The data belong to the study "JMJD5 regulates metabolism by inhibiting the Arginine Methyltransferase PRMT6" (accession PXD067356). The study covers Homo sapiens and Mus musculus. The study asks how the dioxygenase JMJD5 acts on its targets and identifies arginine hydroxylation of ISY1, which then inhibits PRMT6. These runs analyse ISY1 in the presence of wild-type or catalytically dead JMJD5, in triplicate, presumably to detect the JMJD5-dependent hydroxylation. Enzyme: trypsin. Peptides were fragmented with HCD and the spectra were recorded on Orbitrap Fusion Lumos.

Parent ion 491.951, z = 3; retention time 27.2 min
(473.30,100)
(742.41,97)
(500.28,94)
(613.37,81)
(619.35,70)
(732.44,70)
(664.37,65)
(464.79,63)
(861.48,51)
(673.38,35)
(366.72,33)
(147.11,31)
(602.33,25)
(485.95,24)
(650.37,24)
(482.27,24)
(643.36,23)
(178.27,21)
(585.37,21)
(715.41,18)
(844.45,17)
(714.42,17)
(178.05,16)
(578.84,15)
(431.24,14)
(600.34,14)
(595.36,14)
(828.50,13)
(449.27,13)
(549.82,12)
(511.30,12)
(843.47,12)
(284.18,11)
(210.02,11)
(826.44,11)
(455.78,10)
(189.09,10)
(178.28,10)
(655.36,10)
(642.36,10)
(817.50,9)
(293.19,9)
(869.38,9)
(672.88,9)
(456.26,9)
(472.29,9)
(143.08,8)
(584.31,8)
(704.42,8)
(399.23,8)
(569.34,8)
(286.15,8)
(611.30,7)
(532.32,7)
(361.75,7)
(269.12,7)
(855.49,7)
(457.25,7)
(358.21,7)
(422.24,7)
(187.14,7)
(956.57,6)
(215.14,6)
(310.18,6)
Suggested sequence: ERLTIELSRTQK
Certainty: near certain, 99%
Elemental formula: C62H112N20O21; Theoretical neutral mass: 1472.8311 Da; Share of listed intensity explained: 63%; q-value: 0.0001; Residues whose order the peaks leave open: E1-R2
Labelled peaks:
147.11: y(1)
187.14: int. LT-CO
215.14: int. LT
269.12: b(2)-NH3
286.15: b(2)
310.18: y(5)²⁺
358.21: y(3)-H2O
366.72: y(6)²⁺
399.23: b(3)
422.24: y(7)-H2O²⁺
431.24: y(7)²⁺
472.29: a(4)
482.27: b(4)-H2O
485.95: precursor-H2O³⁺
500.28: b(4)
532.32: y(4)
549.82: b(9)²⁺
585.37: a(5)
595.36: b(5)-H2O
600.34: b(10)²⁺
602.33: y(5)-NH3
613.37: b(5)
619.35: y(5)
655.36: b(11)-H2O²⁺
664.37: b(11)²⁺
714.42: y(6)-H2O
715.41: y(6)-NH3
732.44: y(6)
742.41: b(6)
843.47: y(7)-H2O
844.45: y(7)-NH3
855.49: b(7)
861.48: y(7)